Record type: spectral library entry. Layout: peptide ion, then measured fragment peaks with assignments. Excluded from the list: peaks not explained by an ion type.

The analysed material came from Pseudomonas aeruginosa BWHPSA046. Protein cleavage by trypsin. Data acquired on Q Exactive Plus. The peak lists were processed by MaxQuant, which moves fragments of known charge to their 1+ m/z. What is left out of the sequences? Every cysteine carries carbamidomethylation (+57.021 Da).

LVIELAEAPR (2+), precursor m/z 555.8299
84.045 8 imm E-H2O
86.097 100 imm L/I
102.056 5 imm E
112.087 3 imm R-NH3
157.134 4 internal LA-CO
175.119 17 y1
185.129 3 internal LA
185.165 52 a2
213.159 38 b2
215.139 11 internal IE-CO
243.133 15 internal IE
255.146 5 y2-NH3
272.172 7 y2
326.244 5 b3
343.207 10 y3
455.285 3 b4
472.248 4 y4
543.287 26 y5
656.372 33 y6
785.413 34 y7
898.500 61 y8
Estimated confidence: near certain

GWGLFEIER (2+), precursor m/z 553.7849
86.097 65 imm L/I
120.081 26 imm F
159.092 22 imm W
175.118 19 y1
216.113 28 a2
244.109 33 b2
301.130 15 b3
417.240 13 y3
546.292 19 y4
693.356 46 y5
863.459 100 y7
Estimated confidence: near certain

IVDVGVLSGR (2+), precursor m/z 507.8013
72.081 17 imm V
86.097 100 imm L/I
175.119 9 y1
185.165 54 a2
187.107 5 internal VD-CO
213.159 22 b2
215.102 2 internal VD
232.140 3 y2
319.171 4 y3
328.186 26 b3
371.192 2 internal VDVG
432.255 9 y4
484.276 2 b5
531.321 6 y5
588.345 47 y6
670.381 3 y7-NH3
687.416 22 y7
802.439 92 y8
901.503 12 y9
Estimated confidence: near certain